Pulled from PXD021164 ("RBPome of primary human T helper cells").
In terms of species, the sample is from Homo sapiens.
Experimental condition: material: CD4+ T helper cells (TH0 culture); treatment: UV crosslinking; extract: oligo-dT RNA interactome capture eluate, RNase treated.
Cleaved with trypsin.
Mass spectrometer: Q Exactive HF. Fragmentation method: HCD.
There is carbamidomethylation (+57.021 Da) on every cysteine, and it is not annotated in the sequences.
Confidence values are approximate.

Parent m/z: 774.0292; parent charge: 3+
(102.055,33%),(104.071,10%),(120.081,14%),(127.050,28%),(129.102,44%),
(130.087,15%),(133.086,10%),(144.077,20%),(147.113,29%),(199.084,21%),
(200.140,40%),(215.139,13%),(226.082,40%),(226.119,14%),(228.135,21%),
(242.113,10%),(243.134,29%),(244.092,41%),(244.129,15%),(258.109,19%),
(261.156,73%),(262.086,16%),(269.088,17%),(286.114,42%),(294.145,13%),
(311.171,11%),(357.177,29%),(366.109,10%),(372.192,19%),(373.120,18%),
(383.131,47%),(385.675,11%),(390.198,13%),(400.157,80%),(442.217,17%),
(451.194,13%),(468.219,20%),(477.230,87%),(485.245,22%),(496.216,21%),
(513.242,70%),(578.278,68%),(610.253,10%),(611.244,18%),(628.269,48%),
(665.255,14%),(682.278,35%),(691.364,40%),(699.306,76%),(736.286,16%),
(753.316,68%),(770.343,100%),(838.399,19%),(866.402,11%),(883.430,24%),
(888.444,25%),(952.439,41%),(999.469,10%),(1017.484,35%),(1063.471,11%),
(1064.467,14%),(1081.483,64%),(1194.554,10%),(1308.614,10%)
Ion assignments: -
First choice: no confident match